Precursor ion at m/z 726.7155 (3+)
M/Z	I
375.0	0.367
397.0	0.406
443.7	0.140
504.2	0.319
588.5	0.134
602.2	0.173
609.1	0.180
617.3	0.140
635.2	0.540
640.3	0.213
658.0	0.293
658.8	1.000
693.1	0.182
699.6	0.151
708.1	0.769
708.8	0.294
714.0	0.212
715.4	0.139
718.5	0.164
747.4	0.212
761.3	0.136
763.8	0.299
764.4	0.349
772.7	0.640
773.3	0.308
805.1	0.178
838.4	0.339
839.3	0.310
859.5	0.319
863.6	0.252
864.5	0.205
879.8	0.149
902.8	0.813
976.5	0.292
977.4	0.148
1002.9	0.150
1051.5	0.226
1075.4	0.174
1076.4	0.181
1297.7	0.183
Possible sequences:
1) (tmt)-VQTSTLSQQLVEMEAER: 0.99
Modified residues: a TMT 6/10/11-plex tag on the N-terminus
Calculated mass: 2177.1201 Da
Precursor mass error: +2.1 ppm
Explained intensity: 60%
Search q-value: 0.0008
Source protein: Rootletin (Crocc, Q8CJ40)
Position in protein: 1523-1539
Neutral mass: 2177.125 Da
Residues whose order the peaks leave open: V1-L6, S7-Q9, A15-E16
Assigned peaks: 658.8 (b10(2+)), 902.8 (b14(2+)), 708.1 (b11(2+)), 772.7 (b12(2+)), 635.2 (y5), 375.0 (y3), 764.4 (y6), 838.4 (b13(2+)), 504.2 (y4), 859.5 (b6), 976.5 (y8), 863.6 (y7), 747.4 (y6-17), 1297.7 (b10-18), 602.2 (b9(2+)), 718.5 (a5), 1002.9 (b16(2+)), 977.4 (y8 isotope)

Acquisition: The study's record names Homo sapiens and Mus musculus. Conditions of this sample: material: hippocampus; tmt channels: Ubqln2 knockout and wild type littermates mixed; method: TMT10-plex SPS-MS3, Orbitrap Fusion; fraction: 1. Digestion enzyme: trypsin. These are CID spectra. The fragment scans are low resolution (about ±0.5 m/z).